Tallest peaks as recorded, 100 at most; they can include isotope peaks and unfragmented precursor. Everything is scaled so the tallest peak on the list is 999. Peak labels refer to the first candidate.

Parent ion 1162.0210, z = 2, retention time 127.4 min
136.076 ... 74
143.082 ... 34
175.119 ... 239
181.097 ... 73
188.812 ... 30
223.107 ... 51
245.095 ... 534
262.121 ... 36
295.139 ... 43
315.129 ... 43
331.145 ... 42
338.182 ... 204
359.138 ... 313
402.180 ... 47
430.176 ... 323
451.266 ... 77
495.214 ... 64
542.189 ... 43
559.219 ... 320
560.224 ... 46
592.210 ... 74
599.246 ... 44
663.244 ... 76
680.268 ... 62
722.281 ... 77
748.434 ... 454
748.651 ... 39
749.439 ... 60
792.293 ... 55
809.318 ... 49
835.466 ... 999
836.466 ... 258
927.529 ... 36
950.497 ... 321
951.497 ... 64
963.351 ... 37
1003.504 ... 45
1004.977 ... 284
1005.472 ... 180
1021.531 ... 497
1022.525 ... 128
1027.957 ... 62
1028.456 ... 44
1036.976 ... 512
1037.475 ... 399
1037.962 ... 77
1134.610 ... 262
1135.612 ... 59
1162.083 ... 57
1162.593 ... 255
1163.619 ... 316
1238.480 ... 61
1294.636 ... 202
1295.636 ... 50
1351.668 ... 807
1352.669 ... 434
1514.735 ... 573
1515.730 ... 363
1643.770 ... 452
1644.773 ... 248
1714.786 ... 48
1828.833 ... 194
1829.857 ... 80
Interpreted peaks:
  835.466 y7
  1351.668 y12
  1514.735 y13
  245.095 int PM(ox)
  1036.976 y18^2
  1021.531 y9
  748.434 y6
  1643.770 y14
  1352.669 y12 M+1
  1037.475 y18^2 M+1
  1515.730 y13 M+1
  430.176 int PM(ox)NA
  950.497 y8
  559.219 int PM(ox)NAE
  359.138 int PM(ox)N
  1004.977 y18-CH4SO^2
  1134.610 y10
  836.466 y7 M+1
  1644.773 y14 M+1
  175.119 y1
  338.182 y2
  1294.636 y11
  1828.833 y16
  1005.472 y18-CH4SO^2 M+1
  1022.525 y9 M+1
  451.266 y3
  722.281 int PM(ox)NAEY
  663.244 b6-NH3
  592.210 b5-NH3
  136.076 imm. Y
  951.497 y8 M+1
  1027.957 y18-H2O^2
  680.268 b6
  749.439 y6 M+1
  1135.612 y10 M+1
  792.293 b7-NH3
  223.107 a2
  1295.636 y11 M+1
  809.318 b7
  1714.786 y15
  402.180 int GC(cam)LA
  560.224 int PM(ox)NAE M+1
  1003.504 y9-H2O
  1028.456 y18-H2O^2 M+1
  315.129 int NAE
  331.145 int GC(cam)L
Possible peptides:
  YSPM(ox)NAEYGC(cam)LADSPSLLYR 99%
Formula: C101H151N25O34S2
Monoisotopic mass: 2322.0297 Da
Bonds covered: 15 of 19
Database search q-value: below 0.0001
Precursor neutral mass: 2322.027 Da
Residues whose order the peaks leave open: Y1-S2, P3-M4, P15-L17

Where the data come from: The sample was sourced from Homo sapiens. Recorded for this sample: material: tumor tissue; clinical group: adamantinomatous craniopharyngioma. The digest was prepared with trypsin. The measurements used Q Exactive Plus as the mass spectrometer and HCD for fragmentation.